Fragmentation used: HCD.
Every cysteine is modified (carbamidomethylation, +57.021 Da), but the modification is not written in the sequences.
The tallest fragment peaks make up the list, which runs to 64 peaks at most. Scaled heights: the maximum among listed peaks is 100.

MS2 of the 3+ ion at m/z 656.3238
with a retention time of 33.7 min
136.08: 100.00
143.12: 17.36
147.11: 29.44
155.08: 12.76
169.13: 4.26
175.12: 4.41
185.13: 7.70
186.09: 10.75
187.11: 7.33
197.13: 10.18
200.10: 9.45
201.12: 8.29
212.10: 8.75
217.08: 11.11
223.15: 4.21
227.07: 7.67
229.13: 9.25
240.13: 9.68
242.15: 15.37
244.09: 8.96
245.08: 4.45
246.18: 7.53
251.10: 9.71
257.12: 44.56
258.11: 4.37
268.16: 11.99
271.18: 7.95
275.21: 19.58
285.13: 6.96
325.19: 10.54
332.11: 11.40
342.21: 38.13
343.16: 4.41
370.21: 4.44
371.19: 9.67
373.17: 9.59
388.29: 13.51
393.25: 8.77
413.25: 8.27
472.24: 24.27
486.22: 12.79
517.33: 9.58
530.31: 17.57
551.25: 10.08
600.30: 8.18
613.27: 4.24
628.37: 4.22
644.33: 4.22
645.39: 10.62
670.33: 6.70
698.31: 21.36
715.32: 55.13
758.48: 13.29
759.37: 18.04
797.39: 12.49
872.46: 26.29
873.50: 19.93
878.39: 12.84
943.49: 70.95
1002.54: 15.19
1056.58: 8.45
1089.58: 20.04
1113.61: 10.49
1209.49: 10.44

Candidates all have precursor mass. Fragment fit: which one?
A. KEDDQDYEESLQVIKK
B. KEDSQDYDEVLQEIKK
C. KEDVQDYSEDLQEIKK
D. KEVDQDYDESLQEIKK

C
b and y ion matches: 4 for A, 8 for B, 15 for C and 12 for D.

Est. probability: 0.99
Fragment matches:
m/z 136.08: immonium Y
m/z 147.11: y(1)
m/z 217.08: internal-SE
m/z 227.07: internal-ED-H2O
m/z 240.13: b(2)-H2O
m/z 242.15: internal-LQ
m/z 244.09: internal-QD
m/z 245.08: internal-ED
m/z 251.10: internal-YS
m/z 258.11: internal-QE
m/z 275.21: y(2)
m/z 332.11: internal-SED
m/z 343.16: internal-DVQ
m/z 371.19: internal-LQE
m/z 373.17: b(3)
m/z 388.29: y(3)
m/z 472.24: b(4)
m/z 486.22: internal-EDLQ
m/z 517.33: y(4)
m/z 600.30: b(5)
m/z 628.37: y(5)-NH3
m/z 645.39: y(5)
m/z 715.32: b(6)
m/z 758.48: y(6)
m/z 873.50: y(7)
m/z 878.39: b(7)
m/z 1002.54: y(8)
m/z 1089.58: y(9)
m/z 1209.49: b(10)